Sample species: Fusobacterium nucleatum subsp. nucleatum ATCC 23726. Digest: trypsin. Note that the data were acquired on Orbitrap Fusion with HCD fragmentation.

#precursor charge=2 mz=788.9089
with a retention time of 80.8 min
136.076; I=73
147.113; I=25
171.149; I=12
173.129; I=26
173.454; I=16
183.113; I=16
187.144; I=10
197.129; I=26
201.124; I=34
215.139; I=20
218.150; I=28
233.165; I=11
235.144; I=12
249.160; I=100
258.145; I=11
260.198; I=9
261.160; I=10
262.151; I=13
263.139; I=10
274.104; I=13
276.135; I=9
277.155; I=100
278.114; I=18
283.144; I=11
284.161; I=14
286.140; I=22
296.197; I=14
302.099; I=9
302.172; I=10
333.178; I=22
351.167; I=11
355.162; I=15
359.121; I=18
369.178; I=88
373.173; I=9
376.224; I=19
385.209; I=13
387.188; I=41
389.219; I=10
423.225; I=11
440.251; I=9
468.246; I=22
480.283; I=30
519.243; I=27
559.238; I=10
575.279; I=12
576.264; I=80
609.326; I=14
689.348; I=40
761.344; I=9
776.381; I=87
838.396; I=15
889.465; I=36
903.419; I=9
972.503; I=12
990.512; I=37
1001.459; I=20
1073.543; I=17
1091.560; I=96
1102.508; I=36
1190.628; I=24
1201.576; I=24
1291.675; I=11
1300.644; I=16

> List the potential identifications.
#1 GDITVTTLSLGGEDAK (confidence 0.99)

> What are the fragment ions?
y1 (147.11) | int. IT-CO (187.14) | int. IT-H2O (197.13) | y2-NH3 (201.12) | int. IT (215.14) | y2 (218.15) | a3 (258.15) | int. TVT-H2O (284.16) | b3 (286.14) | int. GED (302.10) | int. TVT (302.17) | y3 (333.18) | int. GGED (359.12) | b4-H2O (369.18) | b4 (387.19) | b5-H2O (468.25) | y5 (519.24) | y6-NH3 (559.24) | y6 (576.26) | y7 (689.35) | y8 (776.38) | y9 (889.47) | y10-H2O (972.50) | y10 (990.51) | y11-H2O (1073.54) | y11 (1091.56) | y12 (1190.63) | y13 (1291.68)

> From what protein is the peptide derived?
Electron transfer flavoprotein subunit beta/FixA family protein (PSR69_08540, A0AAX3MAN5), residues 54 to 69.